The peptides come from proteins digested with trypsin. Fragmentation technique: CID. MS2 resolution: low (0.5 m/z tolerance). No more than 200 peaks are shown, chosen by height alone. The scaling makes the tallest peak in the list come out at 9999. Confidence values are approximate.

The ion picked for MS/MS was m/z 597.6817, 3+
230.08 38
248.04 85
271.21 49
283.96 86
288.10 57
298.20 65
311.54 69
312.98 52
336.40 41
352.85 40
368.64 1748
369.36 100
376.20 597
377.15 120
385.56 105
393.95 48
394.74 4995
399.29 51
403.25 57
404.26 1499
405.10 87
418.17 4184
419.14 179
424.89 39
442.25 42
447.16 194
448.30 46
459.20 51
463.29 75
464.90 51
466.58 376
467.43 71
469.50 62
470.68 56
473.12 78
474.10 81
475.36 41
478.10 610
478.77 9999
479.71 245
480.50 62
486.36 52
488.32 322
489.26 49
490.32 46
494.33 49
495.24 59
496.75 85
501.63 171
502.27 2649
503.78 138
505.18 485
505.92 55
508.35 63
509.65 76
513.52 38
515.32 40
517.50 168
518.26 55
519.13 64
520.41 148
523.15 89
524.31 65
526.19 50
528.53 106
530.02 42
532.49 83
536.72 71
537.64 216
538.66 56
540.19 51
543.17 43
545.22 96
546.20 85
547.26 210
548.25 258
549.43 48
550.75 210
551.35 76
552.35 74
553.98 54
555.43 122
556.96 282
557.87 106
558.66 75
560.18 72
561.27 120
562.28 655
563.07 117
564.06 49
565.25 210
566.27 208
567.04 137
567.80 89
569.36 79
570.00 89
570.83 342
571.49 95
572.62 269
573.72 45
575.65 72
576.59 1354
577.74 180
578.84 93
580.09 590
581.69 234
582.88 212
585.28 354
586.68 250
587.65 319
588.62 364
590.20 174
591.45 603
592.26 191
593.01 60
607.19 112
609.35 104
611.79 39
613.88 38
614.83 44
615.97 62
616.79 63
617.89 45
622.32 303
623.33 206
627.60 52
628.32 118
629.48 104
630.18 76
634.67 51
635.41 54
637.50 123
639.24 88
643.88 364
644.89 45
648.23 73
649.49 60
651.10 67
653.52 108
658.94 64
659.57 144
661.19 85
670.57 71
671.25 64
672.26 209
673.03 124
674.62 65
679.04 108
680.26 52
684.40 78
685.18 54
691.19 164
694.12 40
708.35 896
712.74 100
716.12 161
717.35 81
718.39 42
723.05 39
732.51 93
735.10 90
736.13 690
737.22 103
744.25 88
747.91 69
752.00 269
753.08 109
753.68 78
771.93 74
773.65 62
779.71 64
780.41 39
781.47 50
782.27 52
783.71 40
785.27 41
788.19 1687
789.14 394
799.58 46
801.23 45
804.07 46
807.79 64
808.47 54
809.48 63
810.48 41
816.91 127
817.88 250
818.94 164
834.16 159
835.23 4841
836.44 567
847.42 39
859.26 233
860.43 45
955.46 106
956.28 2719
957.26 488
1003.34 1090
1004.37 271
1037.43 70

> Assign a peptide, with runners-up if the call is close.
1. (+229.16)-HGVVGGVPAPWEK(+229.16) (high)

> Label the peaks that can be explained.
788.19 is y4, 394.74 is y4^2, 859.26 is y5 +A, 956.28 is y6 +P, 478.77 is y6^2, 585.28 is y9^2 +GGV, 736.13 is b6, 368.64 is b6^2, 835.23 is b7 +V, 418.17 is b7^2, 466.58 is b8^2 +P, 1003.34 is b9 +A, 502.27 is b9^2, 550.75 is b10^2 +P, 643.88 is b11^2 +W, 708.35 is b12^2 +E, 576.59 is y9-NH3^2 or y9-H2O^2, 737.22 is b6 13C, 789.14 is y4 13C, 860.43 is y5 13C, 957.26 is y6 13C, 1004.37 is b9 13C

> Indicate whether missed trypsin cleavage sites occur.
There are none.

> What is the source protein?
Glutamate receptor ionotropic, NMDA 2B (Grin2b, Q01097), residues 1187 to 1199.